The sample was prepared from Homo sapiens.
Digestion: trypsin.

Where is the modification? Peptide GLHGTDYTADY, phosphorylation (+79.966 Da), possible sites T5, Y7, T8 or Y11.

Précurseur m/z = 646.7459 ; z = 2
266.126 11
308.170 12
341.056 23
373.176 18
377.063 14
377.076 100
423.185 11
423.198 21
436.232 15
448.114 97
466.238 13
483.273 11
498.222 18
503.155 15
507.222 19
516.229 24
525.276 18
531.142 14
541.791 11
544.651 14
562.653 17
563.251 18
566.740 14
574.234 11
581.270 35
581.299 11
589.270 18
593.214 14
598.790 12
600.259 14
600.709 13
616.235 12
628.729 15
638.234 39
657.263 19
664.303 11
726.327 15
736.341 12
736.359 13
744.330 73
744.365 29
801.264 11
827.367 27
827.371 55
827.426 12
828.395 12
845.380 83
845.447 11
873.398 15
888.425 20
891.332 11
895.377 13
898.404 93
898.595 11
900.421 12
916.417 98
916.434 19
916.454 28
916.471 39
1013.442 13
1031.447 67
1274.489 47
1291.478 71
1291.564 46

Y11 bears the modification, and the peptide is GLHGTDYTADY(+79.97). The assignment to Y11 agrees with y2 at 377.076, y3 at 448.114 and b9 at 916.417, while the assignment to T8 does not. The observation of y2 at 377.076, y3 at 448.114 and b9 at 916.417 is consistent with Y11 and inconsistent with Y7. The signal assigned to y2 at 377.076, y3 at 448.114 and b9 at 916.417 is compatible with Y11 and not with T5.

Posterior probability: 0.99
Fragment assignments:
b3: 308.17
y2: 377.08
b8^2: 423.20
y3: 448.11
b5: 466.24
b10-18^2: 507.22
b10^2: 516.23
y4-18: 531.14
b6-18: 563.25
b6: 581.27
precursor-17^2: 638.23
b7-18: 726.33
b7: 744.33
b8-18: 827.37
b8: 845.38
a9: 888.43
b9-18: 898.40
b9: 916.42
b10-18: 1013.44
b10: 1031.45